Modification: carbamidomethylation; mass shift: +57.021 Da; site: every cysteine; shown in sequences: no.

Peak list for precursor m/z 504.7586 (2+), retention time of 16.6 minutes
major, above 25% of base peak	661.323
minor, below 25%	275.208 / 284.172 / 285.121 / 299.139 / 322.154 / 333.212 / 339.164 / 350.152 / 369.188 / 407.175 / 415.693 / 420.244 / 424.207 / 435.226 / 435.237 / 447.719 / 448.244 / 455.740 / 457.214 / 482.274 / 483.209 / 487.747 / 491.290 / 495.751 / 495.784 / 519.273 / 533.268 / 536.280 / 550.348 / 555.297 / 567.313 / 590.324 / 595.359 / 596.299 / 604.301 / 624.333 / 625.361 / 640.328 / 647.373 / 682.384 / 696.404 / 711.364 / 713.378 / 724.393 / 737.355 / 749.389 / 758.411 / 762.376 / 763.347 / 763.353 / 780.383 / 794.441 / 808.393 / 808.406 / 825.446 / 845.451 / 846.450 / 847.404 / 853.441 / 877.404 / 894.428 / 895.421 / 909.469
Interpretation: RPDLLEEH
Estimated probability: 95%
Formula: C43H69N13O15 | Calculated mass: 1007.5036 Da | Mass error: -1.0 ppm | Bond coverage: 5 of 7 | Precursor neutral mass: 1007.503 Da | Order not shown by the fragments: R1-D3
Annotation:
y2: 285.12
y5: 640.33
b3: 369.19
b4: 482.27
b5: 595.36
b6: 724.39
b7: 853.44
y6-H2O: 737.36
a6: 696.40
a7: 825.45
parent-H2O++: 495.75

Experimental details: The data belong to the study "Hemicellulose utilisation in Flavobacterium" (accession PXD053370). The sample comes from Flavobacterium sp. F52. Recorded for this sample: strain: DSM2064 (UW101); material: whole cells; medium: minimal A medium with xyloglucan. Digestion was done with trypsin. Spectra from Orbitrap Fusion.